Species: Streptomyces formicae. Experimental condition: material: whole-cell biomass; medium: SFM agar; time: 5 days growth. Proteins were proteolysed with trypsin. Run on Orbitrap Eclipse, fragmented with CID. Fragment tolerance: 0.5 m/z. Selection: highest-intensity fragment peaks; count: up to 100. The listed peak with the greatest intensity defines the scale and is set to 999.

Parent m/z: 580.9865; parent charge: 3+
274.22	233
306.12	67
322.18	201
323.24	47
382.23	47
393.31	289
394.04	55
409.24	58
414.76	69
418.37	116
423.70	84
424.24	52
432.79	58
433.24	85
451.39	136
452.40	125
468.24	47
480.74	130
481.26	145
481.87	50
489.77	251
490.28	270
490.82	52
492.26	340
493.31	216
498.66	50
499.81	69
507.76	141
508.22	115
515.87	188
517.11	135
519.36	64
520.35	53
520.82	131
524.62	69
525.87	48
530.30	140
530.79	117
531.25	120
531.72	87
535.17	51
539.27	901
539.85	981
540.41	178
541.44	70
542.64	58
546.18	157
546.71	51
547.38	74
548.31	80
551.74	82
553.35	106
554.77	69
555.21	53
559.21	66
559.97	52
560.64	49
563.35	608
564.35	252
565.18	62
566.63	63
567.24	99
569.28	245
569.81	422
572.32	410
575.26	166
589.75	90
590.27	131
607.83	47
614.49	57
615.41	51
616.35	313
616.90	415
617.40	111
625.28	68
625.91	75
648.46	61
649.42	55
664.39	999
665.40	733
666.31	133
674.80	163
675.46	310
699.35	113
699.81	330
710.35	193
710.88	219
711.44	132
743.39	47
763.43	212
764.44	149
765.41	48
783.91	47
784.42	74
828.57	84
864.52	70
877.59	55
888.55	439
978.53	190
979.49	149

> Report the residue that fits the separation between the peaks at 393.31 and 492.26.
A gap of 98.95 fits valine (V), residue mass 99.07.

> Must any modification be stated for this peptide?
Yes (a TMTpro tag on the N-terminus).

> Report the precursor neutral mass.
It is 1739.938 Da, since (m/z − 1.00728) × 3 gives that value.

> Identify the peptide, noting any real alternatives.
(tmtpro)-ITEDTNVTAVAFR (0.99)

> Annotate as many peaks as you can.
322.18	y2 +FR
393.31	y3 +A
492.26	y4 +V
563.35	y5 +A
664.39	y6 +T
877.59	y8 +NV
418.37	b1 +(tmtpro)-I
519.36	b2 +T
648.46	b3 +E
864.52	b5 +DT
539.27	b7^2 +NV
589.75	b8^2 +T
674.80	b10^2 +AV
710.88	b11^2 +A
783.91	b12^2 +F
530.30	b7-H2O^2
616.35	b9-H2O^2
480.74	b6-H2O^2 or y9-H2O^2
489.77	y9^2 or b6^2
763.43	b4 or y7
978.53	y9 or b6
575.26	precursor-H2O^3
564.35	y5 M+1

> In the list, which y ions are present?
y2, y3, y4, y5, y6 and y8.

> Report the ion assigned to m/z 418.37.
What appears at m/z 418.37 is b1, namely the first residue (I), charge 1+.

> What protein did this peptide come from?
Purple acid phosphatase/fibronectin domain protein (KY5_7861, A0A291QME8), residues 97 to 109.

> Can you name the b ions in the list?
b1, b2, b3, b5, b7, b8, b10, b11 and b12.